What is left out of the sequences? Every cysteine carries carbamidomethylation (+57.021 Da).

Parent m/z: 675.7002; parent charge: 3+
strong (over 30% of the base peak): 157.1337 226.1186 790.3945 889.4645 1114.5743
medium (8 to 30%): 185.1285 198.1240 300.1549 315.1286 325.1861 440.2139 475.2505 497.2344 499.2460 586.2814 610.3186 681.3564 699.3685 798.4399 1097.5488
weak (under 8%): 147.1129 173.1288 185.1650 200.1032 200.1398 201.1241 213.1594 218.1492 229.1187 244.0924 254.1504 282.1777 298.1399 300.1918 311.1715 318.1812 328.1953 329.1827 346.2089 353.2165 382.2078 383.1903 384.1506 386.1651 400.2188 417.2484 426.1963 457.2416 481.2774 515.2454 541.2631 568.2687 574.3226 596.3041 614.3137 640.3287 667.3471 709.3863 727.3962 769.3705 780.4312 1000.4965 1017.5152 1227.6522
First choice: ALDAGASIVIPQVDTVEQAK (confidence 0.99)
Theoretical neutral mass: 2024.0790 Da
Precursor error: -0.1 ppm
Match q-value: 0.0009
From protein: HpcH/HpaI aldolase/citrate lyase domain-containing protein (BJF96_g15, A0A2J8CHM9)
Residues: 105-124
Measured neutral mass: 2024.079 Da
Cleavage: one end was not made by the enzyme
Order not fixed by the main ion series: A1-L2, A4-A6, D14-T15
Ions assigned: 147.1129 = y1, 157.1337 = a2, 185.1285 = b2, 185.1650 = int(IV-28), 198.1240 = int(PQ-28), 200.1032 = int(QA), 200.1398 = y2-18, 201.1241 = y2-17, 213.1594 = int(IV), 218.1492 = y2, 226.1186 = int(PQ), 229.1187 = int(LD), 244.0924 = int(DAG), 300.1549 = b3, 300.1918 = int(SIV), 315.1286 = int(DAGA), 325.1861 = int(PQV), 328.1953 = y3-18, 329.1827 = y3-17, 346.2089 = y3, 440.2139 = int(PQVD), 457.2416 = y4-18, 475.2505 = y4, 499.2460 = b6, 541.2631 = int(PQVDT), 568.2687 = b7-18, 574.3226 = y5, 586.2814 = b7, 640.3287 = int(PQVDTV), 681.3564 = b8-18, 699.3685 = b8, 780.4312 = b9-18, 790.3945 = y7, 798.4399 = b9, 889.4645 = y8, 1000.4965 = y9-17, 1017.5152 = y9, 1097.5488 = y10-17, 1114.5743 = y10, 1227.6522 = y11

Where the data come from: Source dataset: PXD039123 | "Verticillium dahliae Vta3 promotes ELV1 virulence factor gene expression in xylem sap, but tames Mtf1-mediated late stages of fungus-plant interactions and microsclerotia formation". Derived from Verticillium dahliae JR2. Experimental condition: strain: JR2; material: mycelium; medium: potato dextrose medium; time: 5 days growth; extract: GFP-Trap pull-down eluate. Digestion enzyme: trypsin. Instrument = Q Exactive HF. Fragment peaks have been charge-reduced to 1+ wherever their charge could be determined.